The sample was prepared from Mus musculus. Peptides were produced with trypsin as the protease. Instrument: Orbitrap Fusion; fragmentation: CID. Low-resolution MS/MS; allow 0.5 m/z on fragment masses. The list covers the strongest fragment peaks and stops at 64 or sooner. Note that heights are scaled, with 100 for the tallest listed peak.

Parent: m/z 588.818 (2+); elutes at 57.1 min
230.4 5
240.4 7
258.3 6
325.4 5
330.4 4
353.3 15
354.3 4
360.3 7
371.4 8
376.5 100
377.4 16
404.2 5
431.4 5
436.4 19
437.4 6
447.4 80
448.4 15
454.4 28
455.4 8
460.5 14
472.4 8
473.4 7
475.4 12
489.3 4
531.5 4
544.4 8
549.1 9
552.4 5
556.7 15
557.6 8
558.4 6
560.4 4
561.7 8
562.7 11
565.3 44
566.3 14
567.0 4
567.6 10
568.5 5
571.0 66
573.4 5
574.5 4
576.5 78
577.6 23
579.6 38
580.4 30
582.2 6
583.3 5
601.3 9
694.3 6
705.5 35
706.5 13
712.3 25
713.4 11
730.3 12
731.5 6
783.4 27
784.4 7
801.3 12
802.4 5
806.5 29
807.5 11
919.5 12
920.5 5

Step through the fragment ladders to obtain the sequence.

The precursor appears at m/z 588.818 with charge 2+; its neutral mass is 1175.621 Da.

y series, reading in from the C-terminus, initial value water plus a proton (19.018):
y1 376.5: +357.5 = K(+229.16)
y2 447.4: +70.9 = A
y3 576.5: +129.1 = E
y4 705.5: +129.0 = E
y5 806.5: +101.0 = T
y6 919.5: +113.0 = L/I
Gap from the last y ion to MH+: 257.1 = tentatively A + W, or C(+57.02) + P, or E + Q, or R + T, order unknown

b series, read from the N-terminus, beginning at a proton (1.007):
b2 258.3: +257.3 = tentatively A + W, or C(+57.02) + P, or E + Q, or R + T, order unknown
b3 371.4: +113.1 = L/I
b4 472.4: +101.0 = T
b5 601.3: +128.9 = E
b6 730.3: +129.0 = E
b7 801.3: +71.0 = A
Taking water and the last b ion from MH+ leaves 357.3 = K(+229.16)

The steps fix <gap 257.3>LTEEAK[TMT6plex], where a mass stands for residues that they leave open. Each L may be isoleucine.

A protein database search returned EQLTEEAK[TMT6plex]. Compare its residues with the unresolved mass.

Gap 257.3 -> EQ (257.101)
Whole peptide: calculated 1175.624 Da, measured 1175.621.

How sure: 99%
Ions assigned: y1 376.5, y2 447.4, y3 576.5, y4 705.5, y5 806.5, y6 919.5, y6++ 460.5, b2 258.3, b3 371.4, b4 472.4, b5 601.3, b6 730.3, b7 801.3, b4-H2O 454.4, b6-H2O 712.3, b7-H2O 783.4, a5 573.4, b3-H2O or y4++ 353.3, p-H2O++ 579.6, y1 iso1 377.4, y2 iso1 448.4, b4-H2O iso1 455.4, y3 iso1 577.6, y4 iso1 706.5, b7 iso1 802.4, y5 iso1 807.5, y6 iso1 920.5